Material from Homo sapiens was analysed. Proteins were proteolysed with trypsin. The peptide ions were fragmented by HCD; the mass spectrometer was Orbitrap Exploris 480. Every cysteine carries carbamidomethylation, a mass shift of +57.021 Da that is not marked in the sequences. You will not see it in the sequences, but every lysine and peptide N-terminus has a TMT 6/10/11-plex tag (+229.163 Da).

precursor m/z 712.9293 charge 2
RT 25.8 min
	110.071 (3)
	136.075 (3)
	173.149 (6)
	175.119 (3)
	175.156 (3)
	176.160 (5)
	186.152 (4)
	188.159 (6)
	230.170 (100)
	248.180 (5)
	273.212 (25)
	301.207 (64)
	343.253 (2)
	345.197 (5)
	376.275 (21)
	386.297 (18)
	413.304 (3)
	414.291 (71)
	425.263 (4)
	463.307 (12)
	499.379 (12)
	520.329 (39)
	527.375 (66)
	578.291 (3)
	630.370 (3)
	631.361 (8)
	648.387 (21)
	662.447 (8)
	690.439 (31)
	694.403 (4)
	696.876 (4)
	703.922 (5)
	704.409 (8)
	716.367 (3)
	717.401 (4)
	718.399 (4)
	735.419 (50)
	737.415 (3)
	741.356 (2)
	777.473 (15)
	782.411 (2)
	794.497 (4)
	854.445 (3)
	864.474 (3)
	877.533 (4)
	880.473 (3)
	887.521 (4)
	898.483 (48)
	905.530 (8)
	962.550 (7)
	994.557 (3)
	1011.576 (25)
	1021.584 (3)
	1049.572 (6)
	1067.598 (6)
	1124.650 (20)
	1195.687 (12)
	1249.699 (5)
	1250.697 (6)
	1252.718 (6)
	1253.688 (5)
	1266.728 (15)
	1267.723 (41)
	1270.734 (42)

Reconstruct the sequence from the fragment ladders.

The precursor appears at m/z 712.9293 with charge 2+; its neutral mass is 1423.844 Da.

y ladder as read from the C-terminus, with water plus a proton (19.018) as the base:
y1 376.275: +357.257 = K(+229.16)
y2 463.307: +87.032 = S
y3 520.329: +57.022 = G
y4 648.387: +128.058 = Q
y5 735.419: +87.032 = S
y6 898.483: +163.064 = Y
y7 1011.576: +113.093 = L/I
y8 1124.650: +113.074 = L/I
What remains between the final y ion and the whole peptide (MH+)? 300.20 = A with the terminal +229.16

In the b series, reading runs from the N-terminus and begins at a proton (1.007):
b1 301.207: +300.200 = A with the terminal +229.16
b2 414.291: +113.084 = L/I
b3 527.375: +113.084 = L/I
b4 690.439: +163.064 = Y
b5 777.473: +87.034 = S
b6 905.530: +128.057 = Q
b7 962.550: +57.020 = G
From: last b ion; to: whole peptide (MH+ - H2O); difference: 444.29 = a mass that would fit K(+229.16) + S

Peptide match ALLYSQGSK; calc. mass 1423.844 Da. The ladders do not distinguish L from I.

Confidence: 0.99
Explained peaks: 136.075 (imm(Y)); 230.170 (whole tag); 273.212 (a1); 301.207 (b1); 376.275 (y1); 386.297 (a2); 414.291 (b2); 463.307 (y2); 499.379 (a3); 520.329 (y3); 527.375 (b3); 631.361 (y4-17); 648.387 (y4); 662.447 (a4); 690.439 (b4); 703.922 (parent-18^2); 704.409 (parent-17^2); 718.399 (y5-17); 735.419 (y5); 777.473 (b5); 877.533 (a6); 880.473 (y6-18); 887.521 (b6-18); 898.483 (y6); 905.530 (b6); 962.550 (b7); 1011.576 (y7); 1124.650 (y8)